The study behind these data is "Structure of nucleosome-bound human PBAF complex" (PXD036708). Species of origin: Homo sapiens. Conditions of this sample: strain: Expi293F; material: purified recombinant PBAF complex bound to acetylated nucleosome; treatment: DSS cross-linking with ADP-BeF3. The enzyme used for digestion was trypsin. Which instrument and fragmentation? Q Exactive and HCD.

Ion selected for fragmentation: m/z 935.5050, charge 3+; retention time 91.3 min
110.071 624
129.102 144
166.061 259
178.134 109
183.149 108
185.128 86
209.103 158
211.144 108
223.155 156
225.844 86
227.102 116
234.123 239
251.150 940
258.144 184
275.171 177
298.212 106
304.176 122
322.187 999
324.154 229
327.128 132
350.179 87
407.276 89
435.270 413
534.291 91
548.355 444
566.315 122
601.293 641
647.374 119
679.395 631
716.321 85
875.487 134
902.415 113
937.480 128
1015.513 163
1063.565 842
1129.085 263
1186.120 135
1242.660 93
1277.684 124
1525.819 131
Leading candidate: LHALLMPPEPIIIN[+0.9840]HVISVDPNDQK
Confidence in the match: 80%
Measured neutral mass: 2803.493 Da
Peak identities:
| m/z | ion |
|---|---|
| 110.071 | Imm-H |
| 129.102 | y1-H2O |
| 183.149 | int(PI-CO) |
| 185.128 | int(AL) |
| 209.103 | int(HA) |
| 211.144 | int(PI) |
| 223.155 | a2 |
| 227.102 | int(PE) |
| 251.150 | b2 |
| 258.144 | y2-NH3 |
| 275.171 | y2 |
| 298.212 | int(ALL) |
| 304.176 | b3-H2O |
| 322.187 | b3 |
| 324.154 | int(PPE) |
| 327.128 | int(DPN) |
| 407.276 | a4 |
| 435.270 | b4 |
| 534.291 | int(PPEPI) |
| 548.355 | b5 |
| 601.293 | y5 |
| 647.374 | int(PPEPII) |
| 679.395 | b6 |
| 716.321 | y6 |
| 902.415 | y8 |
| 1015.513 | y9 |
| 1063.565 | y19++ |
| 1129.085 | y20++ |
| 1277.684 | y23++ |